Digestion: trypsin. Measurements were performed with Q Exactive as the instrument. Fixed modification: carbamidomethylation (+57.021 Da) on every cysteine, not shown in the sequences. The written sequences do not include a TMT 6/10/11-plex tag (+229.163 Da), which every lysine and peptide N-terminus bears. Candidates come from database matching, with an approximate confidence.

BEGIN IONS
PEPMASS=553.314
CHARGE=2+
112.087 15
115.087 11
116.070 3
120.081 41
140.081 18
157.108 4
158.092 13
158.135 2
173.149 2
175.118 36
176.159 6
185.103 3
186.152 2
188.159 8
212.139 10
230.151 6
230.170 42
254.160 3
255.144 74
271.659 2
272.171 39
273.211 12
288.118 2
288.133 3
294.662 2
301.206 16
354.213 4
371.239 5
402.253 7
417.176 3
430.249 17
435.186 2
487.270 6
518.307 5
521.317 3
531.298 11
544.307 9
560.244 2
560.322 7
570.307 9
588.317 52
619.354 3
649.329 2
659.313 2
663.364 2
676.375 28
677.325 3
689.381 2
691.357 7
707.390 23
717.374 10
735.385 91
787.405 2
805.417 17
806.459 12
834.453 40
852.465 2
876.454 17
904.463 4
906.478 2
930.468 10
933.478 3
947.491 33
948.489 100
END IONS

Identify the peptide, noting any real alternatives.
AEGTFVPR [99%]

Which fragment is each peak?
112.09 (Imm-R-NH3) | 120.08 (Imm-F) | 157.11 (y1-H2O) | 158.09 (y1-NH3) | 175.12 (y1) | 230.17 (intact tag) | 254.16 (y2-H2O) | 255.14 (y2-NH3) | 272.17 (y2) | 273.21 (a1) | 288.12 (int. EGT) | 301.21 (b1) | 354.21 (y3-NH3) | 371.24 (y3) | 402.25 (a2) | 430.25 (b2) | 435.19 (int. EGTF) | 487.27 (b3) | 518.31 (y4) | 544.31 (prec-H2O²⁺) | 560.32 (a4) | 570.31 (b4-H2O) | 588.32 (b4) | 619.35 (y5) | 676.38 (y6) | 707.39 (a5) | 717.37 (b5-H2O) | 735.39 (b5) | 787.41 (y7-H2O) | 805.42 (y7) | 806.46 (a6) | 834.45 (b6)

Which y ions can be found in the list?
y1, y2, y3, y4, y5, y6 and y7.

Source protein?
RRM domain-containing protein (NEMVEDRAFT_v1g85286, A7RKX3), residues 94 to 101.